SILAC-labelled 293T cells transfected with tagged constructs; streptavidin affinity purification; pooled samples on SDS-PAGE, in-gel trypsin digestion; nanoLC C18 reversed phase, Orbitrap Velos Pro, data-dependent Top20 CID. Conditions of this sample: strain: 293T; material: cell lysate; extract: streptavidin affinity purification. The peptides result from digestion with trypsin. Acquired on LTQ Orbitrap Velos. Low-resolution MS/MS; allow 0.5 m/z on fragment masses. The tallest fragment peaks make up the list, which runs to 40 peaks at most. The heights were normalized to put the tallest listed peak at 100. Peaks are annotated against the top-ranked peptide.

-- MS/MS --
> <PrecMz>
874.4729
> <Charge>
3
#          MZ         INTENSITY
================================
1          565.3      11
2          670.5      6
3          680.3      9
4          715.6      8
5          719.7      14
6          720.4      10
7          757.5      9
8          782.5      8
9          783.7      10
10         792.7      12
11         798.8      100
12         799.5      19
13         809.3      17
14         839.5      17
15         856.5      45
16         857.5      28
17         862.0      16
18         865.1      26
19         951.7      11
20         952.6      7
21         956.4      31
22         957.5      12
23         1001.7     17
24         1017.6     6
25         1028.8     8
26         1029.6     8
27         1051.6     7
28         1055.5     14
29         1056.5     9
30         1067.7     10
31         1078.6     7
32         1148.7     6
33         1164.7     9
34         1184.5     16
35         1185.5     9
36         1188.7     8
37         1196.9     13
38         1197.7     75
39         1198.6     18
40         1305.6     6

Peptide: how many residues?
Number of residues: 22.

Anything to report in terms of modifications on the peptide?
Yes, the peptide is modified: a SILAC label on K5, a SILAC label on K12 and a heavy SILAC label on R22.

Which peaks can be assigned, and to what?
{"y5": 565.3, "y6 +D": 680.3, "y7 +E": 809.3, "y8 +F": 956.4, "y9 +V": 1055.5, "y10 +E": 1184.5, "y12^2 +LK(+4.03)": 715.6, "y17^2": 1001.7, "y18^2 +K(+4.03)": 1067.7, "y20^2 +PY": 1197.7, "y20^3": 798.8, "b11": 1305.6, "b12^2 +K(+4.03)": 719.7, "b17^2": 1028.8, "b20^2 +AAE": 1164.7, "y20-18^2": 1188.7, "y8 isotope": 957.5, "y9 isotope": 1056.5, "y10 isotope": 1185.5}

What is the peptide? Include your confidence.
NLPYK(+4.03)VTQDELK(+4.03)EVFEDAAEIR(+6.02)
Est. probability: 99%